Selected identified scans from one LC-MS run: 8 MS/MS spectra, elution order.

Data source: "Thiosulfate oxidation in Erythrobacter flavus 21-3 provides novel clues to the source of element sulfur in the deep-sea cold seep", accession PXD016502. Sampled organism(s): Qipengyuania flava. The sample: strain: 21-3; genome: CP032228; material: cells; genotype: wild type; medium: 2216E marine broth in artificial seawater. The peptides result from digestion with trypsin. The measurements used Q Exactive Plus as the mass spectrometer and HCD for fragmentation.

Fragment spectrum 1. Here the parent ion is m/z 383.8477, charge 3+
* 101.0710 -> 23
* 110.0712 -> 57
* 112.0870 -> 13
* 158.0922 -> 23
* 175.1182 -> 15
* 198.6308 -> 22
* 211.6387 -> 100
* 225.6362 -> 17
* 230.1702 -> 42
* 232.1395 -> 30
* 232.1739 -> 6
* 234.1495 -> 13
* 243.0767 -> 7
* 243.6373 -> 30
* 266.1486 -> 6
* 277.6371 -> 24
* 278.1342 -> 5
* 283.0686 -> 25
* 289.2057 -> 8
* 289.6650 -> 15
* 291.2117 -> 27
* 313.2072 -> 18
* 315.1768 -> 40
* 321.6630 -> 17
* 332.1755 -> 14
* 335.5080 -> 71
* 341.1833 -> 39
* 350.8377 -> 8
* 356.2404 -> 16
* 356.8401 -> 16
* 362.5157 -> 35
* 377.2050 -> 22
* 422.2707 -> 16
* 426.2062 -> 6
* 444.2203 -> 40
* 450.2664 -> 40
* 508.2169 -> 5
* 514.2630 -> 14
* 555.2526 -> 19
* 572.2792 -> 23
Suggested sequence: [+229.1629]-M[+15.9949]HQEM[+15.9949]GR
Conf.: confident
Elemental formula: C42[13C]4H77N14[15N]O15S2
Error: -4.9 ppm
Bonds covered: 5 of 6
Protein: Signal recognition particle protein (ffh, A0A3T1CJH3)
Labelled peaks: immonium Q (101.0710), immonium H (110.0712), immonium R-NH3 (112.0870), y1-NH3 (158.0922), y1 (175.1182), cleaved tag (230.1702), y2 (232.1395), y3-CH4SO (315.1768), b3²⁺ (321.6630), prec-CH4SO³⁺ (362.5157), b1 (377.2050), y4-CH4SO (444.2203), b2-CH4SO (450.2664), y4 (508.2169), b2 (514.2630), y5-CH4SO (572.2792)

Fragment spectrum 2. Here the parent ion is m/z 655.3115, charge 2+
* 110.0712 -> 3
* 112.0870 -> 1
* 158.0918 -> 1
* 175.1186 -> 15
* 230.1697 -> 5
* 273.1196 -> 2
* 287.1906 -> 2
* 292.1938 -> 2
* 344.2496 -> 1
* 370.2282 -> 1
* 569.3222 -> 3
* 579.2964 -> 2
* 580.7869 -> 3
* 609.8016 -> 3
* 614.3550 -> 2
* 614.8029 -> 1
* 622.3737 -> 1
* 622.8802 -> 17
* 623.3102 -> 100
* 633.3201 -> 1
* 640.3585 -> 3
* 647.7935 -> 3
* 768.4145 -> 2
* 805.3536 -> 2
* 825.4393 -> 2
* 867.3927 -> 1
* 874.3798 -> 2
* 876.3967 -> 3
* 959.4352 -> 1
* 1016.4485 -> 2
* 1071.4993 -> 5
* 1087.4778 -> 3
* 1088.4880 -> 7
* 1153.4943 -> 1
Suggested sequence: [+229.1629]-GM[+15.9949]AGAAQGMDR
Conf.: fairly confident
Elemental formula: C48[13C]4H89N16[15N]O18S2
Error: -2.5 ppm
Bonds covered: 5 of 10
Protein: Uridylate kinase (pyrH, A0A3T1CHP2)
Labelled peaks: immonium R-NH3 (112.0870), y1-NH3 (158.0918), y1 (175.1186), cleaved tag (230.1697), y2-NH3 (273.1196), b1 (287.1906), b2-CH4SO (370.2282), b5-CH4SO (569.3222), prec-CH4SO²⁺ (623.3102), b5 (633.3201), b6-CH4SO (640.3585), b7-CH4SO (768.4145), y8 (805.3536), b8-CH4SO (825.4393), y9 (876.3967), y10-CH4SO (959.4352), b10-CH4SO (1071.4993)

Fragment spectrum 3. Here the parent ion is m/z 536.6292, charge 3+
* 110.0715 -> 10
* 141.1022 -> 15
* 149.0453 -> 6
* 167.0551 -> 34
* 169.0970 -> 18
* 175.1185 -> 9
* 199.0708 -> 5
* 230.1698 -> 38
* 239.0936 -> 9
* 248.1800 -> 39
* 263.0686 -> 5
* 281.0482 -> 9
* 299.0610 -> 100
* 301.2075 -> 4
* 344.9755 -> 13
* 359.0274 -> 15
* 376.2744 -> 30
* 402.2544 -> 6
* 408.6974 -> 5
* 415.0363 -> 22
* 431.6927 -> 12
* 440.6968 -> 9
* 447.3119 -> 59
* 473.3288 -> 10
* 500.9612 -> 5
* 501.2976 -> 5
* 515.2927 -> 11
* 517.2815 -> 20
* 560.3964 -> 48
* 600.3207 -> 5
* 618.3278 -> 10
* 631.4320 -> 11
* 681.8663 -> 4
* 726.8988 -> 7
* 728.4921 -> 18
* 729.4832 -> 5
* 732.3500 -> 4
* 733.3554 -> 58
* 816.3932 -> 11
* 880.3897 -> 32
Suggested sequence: [+229.1629]-ATDTDM[+15.9949]PAIAK[+229.1629]
Conf.: confident
Elemental formula: C63[13C]8H120N14[15N]2O23S
Error: +1.0 ppm
Bonds covered: 10 of 10
Protein: tRNA-2-methylthio-N(6)-dimethylallyladenosine synthase (miaB, A0A3T1CK52)
Labelled peaks: int PA-CO (141.1022), int PA (169.0970), cleaved tag (230.1698), int DM[+15.9949] (263.0686), b1 (301.2075), y1 (376.2744), b2 (402.2544), y2 (447.3119), prec-CH4SO³⁺ (515.2927), b3 (517.2815), y3 (560.3964), b4-H2O (600.3207), b4 (618.3278), y4 (631.4320), y5 (728.4921), b5 (733.3554), b6-CH4SO (816.3932), b6 (880.3897)

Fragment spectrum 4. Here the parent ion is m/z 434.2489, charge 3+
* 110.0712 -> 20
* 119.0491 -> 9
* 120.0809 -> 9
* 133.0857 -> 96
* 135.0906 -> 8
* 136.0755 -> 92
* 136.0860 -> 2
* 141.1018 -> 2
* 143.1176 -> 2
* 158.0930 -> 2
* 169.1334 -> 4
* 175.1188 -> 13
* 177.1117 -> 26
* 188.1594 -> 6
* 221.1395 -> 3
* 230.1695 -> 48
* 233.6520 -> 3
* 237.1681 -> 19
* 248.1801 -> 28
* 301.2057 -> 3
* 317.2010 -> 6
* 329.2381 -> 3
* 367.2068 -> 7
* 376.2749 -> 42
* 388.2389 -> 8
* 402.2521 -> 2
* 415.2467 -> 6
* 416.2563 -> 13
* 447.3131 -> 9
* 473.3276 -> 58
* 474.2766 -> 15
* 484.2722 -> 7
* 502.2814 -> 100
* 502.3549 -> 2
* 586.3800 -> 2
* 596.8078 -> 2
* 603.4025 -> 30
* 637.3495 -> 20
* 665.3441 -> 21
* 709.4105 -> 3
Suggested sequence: [+229.1629]-AGGSYYPK[+229.1629]
Conf.: confident
Elemental formula: C55[13C]8H95N11[15N]2O16
Error: +1.5 ppm
Bonds covered: 6 of 7
Labelled peaks: immonium Y (136.0755), cleaved tag (230.1695), y2²⁺ (237.1681), b1 (301.2057), y1 (376.2749), b3 (415.2467), y2 (473.3276), b4-H2O (484.2722), b4 (502.2814), a5 (637.3495), b5 (665.3441)

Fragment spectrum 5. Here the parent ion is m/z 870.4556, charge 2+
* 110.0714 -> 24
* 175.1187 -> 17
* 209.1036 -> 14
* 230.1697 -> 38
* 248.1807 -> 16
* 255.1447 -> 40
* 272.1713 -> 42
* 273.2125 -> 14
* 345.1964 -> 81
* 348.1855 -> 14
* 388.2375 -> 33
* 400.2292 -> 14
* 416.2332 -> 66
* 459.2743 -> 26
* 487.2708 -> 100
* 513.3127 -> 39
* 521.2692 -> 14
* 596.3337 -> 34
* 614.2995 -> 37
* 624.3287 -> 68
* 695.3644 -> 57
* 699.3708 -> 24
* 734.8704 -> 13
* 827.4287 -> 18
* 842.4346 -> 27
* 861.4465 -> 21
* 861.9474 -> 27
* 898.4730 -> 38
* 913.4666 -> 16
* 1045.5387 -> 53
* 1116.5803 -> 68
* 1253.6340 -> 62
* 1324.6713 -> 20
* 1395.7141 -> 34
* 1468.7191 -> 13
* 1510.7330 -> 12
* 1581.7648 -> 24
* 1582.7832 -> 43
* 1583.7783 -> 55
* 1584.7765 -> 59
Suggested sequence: [+229.1629]-DAAHAFAQGELQPR
Conf.: confident
Elemental formula: C73[13C]4H119N22[15N]O23
Error: +0.7 ppm
Bonds covered: 12 of 13
Labelled peaks: immonium H (110.0714), y1 (175.1187), int AH (209.1036), cleaved tag (230.1697), y2-NH3 (255.1447), y2 (272.1713), b1 (345.1964), a2 (388.2375), y3 (400.2292), b2 (416.2332), a3 (459.2743), b3 (487.2708), y4 (513.3127), b8²⁺ (521.2692), a4 (596.3337), b10²⁺ (614.2995), b4 (624.3287), b5 (695.3644), y6 (699.3708), b12²⁺ (734.8704), y7 (827.4287), b6 (842.4346), prec-H2O²⁺ (861.4465), prec-NH3²⁺ (861.9474), y8 (898.4730), b7 (913.4666), y9 (1045.5387), y10 (1116.5803), y11 (1253.6340), y12 (1324.6713), y13 (1395.7141)

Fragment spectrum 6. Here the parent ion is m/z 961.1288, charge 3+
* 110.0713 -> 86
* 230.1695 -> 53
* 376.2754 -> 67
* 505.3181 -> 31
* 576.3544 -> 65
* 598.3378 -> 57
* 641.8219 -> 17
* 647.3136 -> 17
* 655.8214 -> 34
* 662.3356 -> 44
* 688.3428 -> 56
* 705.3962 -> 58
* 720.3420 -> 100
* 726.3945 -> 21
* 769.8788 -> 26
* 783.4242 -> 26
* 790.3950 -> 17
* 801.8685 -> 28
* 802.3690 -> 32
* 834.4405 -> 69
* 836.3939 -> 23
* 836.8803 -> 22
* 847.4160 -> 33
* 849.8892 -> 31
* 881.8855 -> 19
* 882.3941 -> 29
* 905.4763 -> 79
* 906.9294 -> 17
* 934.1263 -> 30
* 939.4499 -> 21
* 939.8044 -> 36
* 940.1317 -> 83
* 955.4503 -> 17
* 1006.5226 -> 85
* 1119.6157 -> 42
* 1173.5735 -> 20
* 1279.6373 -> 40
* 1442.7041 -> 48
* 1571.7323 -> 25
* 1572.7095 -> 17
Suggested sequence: [+229.1629]-GM[+15.9949]LDQGPQTHEYC[+57.0215]LTAEEAEK[+229.1629]
Conf.: confident
Elemental formula: C116[13C]8H195N29[15N]2O43S2
Error: -1.0 ppm
Bonds covered: 15 of 20
Labelled peaks: immonium H (110.0713), cleaved tag (230.1695), y1 (376.2754), y2 (505.3181), y3 (576.3544), b4-CH4SO (598.3378), b10-NH3²⁺ (647.3136), b10²⁺ (655.8214), b4 (662.3356), y4 (705.3962), b11²⁺ (720.3420), b5-CH4SO (726.3945), b5 (790.3950), b12²⁺ (801.8685), b12²⁺+i (802.3690), y5 (834.4405), b6 (847.4160), b13²⁺ (881.8855), b13²⁺+i (882.3941), y6 (905.4763), prec-NH3³⁺ (955.4503), y7 (1006.5226), y8 (1119.6157), b9 (1173.5735), y9 (1279.6373), y10 (1442.7041), y11 (1571.7323)

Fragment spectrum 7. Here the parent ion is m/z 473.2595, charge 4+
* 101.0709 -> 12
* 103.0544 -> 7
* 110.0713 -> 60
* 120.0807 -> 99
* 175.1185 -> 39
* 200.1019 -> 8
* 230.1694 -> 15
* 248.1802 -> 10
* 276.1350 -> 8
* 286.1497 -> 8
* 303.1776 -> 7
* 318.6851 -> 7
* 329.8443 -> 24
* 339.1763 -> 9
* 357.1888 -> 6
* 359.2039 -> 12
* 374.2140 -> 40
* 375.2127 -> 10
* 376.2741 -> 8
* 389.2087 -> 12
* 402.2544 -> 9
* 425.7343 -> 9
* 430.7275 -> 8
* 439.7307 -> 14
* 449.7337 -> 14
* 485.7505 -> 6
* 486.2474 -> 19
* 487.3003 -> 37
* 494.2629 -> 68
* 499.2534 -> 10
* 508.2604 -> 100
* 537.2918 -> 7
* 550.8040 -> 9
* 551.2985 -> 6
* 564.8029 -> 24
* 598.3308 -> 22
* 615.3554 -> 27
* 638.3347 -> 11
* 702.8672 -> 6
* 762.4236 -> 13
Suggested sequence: [+229.1629]-FRDETHLFQIAQR
Conf.: confident
Elemental formula: C82[13C]4H133N24[15N]O23
Error: -1.1 ppm
Bonds covered: 9 of 12
Protein: CpaF family protein (cpaF, A0A3T1CH90)
Labelled peaks: immonium Q (101.0709), immonium H (110.0713), immonium F (120.0807), y1 (175.1185), int AQ (200.1019), cleaved tag (230.1694), int FQ (276.1350), y2-NH3 (286.1497), y2 (303.1776), b6³⁺ (339.1763), y3-NH3 (357.1888), y3 (374.2140), b4²⁺ (389.2087), b5-H2O²⁺ (430.7275), b5²⁺ (439.7307), y4 (487.3003), b6-H2O²⁺ (499.2534), b6²⁺ (508.2604), b7²⁺ (564.8029), y5-NH3 (598.3308), y5 (615.3554), b8²⁺ (638.3347), y6 (762.4236)

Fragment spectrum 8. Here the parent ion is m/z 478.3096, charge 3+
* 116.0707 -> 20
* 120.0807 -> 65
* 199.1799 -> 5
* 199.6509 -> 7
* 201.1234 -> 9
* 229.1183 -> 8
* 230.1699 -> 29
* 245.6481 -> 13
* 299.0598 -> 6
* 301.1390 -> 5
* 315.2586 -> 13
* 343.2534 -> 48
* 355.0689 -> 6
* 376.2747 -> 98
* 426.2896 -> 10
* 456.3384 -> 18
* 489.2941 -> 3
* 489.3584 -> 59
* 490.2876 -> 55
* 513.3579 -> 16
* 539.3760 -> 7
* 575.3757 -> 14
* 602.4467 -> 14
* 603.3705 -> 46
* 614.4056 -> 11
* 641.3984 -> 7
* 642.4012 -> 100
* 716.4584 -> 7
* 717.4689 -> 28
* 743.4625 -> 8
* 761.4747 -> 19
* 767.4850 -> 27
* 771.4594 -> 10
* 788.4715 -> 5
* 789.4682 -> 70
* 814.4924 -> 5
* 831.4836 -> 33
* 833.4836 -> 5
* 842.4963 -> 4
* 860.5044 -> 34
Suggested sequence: [+229.1629]-LM[+15.9949]LLDLLK[+229.1629]
Conf.: confident
Elemental formula: C61[13C]8H123N11[15N]2O16S
Error: -4.9 ppm
Bonds covered: 7 of 7
Labelled peaks: int LD-CO (201.1234), int LD (229.1183), cleaved tag (230.1699), a1 (315.2586), b1 (343.2534), y1 (376.2747), b2-CH4SO (426.2896), y2 (489.3584), b2 (490.2876), b3-CH4SO (539.3760), a3 (575.3757), y3 (602.4467), b3 (603.3705), b4 (716.4584), y4 (717.4689), b5-CH4SO (767.4850), b5 (831.4836)